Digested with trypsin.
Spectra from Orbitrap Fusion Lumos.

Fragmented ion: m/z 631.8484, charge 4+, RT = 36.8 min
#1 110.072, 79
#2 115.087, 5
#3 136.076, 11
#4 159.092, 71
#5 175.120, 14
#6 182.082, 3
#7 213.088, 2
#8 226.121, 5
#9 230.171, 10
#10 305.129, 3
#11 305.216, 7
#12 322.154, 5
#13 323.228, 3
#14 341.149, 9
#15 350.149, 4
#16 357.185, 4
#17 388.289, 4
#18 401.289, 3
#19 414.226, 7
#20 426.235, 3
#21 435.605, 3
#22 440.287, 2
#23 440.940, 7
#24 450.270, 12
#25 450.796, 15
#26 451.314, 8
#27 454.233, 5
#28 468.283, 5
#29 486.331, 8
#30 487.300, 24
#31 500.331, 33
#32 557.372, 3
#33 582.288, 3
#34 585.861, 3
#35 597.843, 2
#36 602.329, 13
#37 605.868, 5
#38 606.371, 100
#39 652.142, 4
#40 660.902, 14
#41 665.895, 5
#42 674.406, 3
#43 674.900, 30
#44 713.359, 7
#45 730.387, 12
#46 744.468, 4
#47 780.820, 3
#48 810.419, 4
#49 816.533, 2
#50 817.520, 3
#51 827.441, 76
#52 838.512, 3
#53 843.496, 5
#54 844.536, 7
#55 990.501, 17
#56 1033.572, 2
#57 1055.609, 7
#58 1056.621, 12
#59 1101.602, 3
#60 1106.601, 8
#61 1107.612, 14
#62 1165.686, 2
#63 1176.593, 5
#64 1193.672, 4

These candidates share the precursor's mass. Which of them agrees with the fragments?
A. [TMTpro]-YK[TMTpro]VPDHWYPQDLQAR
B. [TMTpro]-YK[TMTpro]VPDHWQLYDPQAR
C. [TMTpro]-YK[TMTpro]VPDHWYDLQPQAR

A; [TMTpro]-YK[TMTpro]VPDHWYPQDLQAR. Matched b and y ions: 14 for A, 9 for B and 11 for C.

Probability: 0.99
Assigned peaks: {"b5++": 606.371, "imm H": 110.072, "y7": 827.441, "imm W": 159.092, "b3++": 500.331, "b6++": 674.900, "y4": 487.300, "y8": 990.501, "b2++": 450.796, "y1": 175.120, "y5": 602.329, "b6+++": 450.270, "y6": 730.387, "imm Y": 136.076, "PQD internal": 341.149, "y7++": 414.226, "whole tag": 305.216, "y6-NH3": 713.359, "y9": 1176.593, "PQ internal": 226.121, "WY-CO internal": 322.154, "b6-H2O++": 665.895, "PQDL internal": 454.233, "b1": 468.283, "WY internal": 350.149, "y7-NH3": 810.419, "PQDLQ internal": 582.288, "PD internal": 213.088, "a1": 440.287}